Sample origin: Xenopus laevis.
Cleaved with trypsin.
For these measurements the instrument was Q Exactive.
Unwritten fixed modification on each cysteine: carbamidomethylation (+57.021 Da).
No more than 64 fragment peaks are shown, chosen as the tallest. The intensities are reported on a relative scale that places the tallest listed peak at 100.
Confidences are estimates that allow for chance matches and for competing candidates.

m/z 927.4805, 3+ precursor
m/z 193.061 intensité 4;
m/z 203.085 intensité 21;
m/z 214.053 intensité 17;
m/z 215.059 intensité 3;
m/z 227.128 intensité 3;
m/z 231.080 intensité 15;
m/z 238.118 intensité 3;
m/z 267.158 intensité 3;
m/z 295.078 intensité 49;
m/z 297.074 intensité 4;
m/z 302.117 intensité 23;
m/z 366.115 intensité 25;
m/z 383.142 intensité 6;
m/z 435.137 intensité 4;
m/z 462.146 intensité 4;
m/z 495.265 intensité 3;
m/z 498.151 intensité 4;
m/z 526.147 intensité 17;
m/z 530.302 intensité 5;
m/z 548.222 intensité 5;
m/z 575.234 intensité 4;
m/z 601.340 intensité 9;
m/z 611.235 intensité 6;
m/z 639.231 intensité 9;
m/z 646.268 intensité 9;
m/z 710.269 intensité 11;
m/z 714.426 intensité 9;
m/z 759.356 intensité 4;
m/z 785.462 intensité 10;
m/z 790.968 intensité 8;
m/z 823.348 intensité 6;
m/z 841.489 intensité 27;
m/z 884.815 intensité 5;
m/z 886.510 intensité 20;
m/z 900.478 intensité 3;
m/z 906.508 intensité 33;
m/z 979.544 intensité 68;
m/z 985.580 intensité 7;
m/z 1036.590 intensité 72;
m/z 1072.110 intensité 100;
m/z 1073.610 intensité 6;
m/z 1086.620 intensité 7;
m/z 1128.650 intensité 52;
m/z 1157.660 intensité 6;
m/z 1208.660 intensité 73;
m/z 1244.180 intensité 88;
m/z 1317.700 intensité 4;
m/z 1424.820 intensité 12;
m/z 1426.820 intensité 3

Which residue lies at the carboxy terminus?
R, arginine.

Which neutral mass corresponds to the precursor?
Applying (m/z − 1.00728) × 3 yields 2779.420 Da.

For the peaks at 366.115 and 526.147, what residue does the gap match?
The gap is 160.032, which matches cysteine (C) with carbamidomethylation, residue mass 160.031.

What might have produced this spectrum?
M(ox)M(ox)ACLALFETRPGLATVTAIANVAAR (secure)

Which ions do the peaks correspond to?
979.544 (y19++); 295.078 (b2); 841.489 (y17++); 366.115 (b3); 302.117 (b3-CH4SO); 886.510 (y9); 526.147 (b4); 231.080 (b2-CH4SO); 1424.820 (y15); 710.269 (b6); 785.462 (y8); 639.231 (b5); 646.268 (b6-CH4SO); 714.426 (y7); 601.340 (y6); 790.968 (y16++); 1086.620 (y11); 985.580 (y10); 823.348 (b7); 611.235 (a5); 1157.660 (y12); 530.302 (y5); 498.151 (a4); 575.234 (b5-CH4SO); 759.356 (b7-CH4SO); 462.146 (b4-CH4SO)